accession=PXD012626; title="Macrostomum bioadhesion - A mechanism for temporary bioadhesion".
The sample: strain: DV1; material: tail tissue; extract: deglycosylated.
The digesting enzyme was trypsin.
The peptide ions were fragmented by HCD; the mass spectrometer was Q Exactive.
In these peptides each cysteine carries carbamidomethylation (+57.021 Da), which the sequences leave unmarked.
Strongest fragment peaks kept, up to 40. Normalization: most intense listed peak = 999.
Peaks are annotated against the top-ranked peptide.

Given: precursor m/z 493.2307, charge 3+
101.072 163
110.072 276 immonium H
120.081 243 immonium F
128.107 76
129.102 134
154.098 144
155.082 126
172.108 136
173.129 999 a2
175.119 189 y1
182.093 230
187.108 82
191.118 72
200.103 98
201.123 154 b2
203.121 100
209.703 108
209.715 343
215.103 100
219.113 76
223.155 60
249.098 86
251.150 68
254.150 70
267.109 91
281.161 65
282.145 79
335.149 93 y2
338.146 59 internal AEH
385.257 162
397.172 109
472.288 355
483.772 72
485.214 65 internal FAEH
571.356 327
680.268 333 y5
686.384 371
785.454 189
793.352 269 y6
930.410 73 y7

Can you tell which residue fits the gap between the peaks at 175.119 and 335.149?
Spacing 160.030 -> cysteine (C) with carbamidomethylation, residue mass 160.031.

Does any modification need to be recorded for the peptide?
No, nothing to report.

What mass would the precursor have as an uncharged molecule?
The value is 1476.670 Da, the product of (m/z − 1.00728) and 3.

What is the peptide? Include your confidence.
TVFAEHLSEECR - very high

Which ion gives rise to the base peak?
Ion a2 is the peak at m/z 173.129: the first 2 residues (TV), charge 1+, minus CO.

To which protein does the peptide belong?
60S ribosomal protein L3 (A0A1I8I8V1), residues 700 to 711; number of other genes with the same peptide: 3.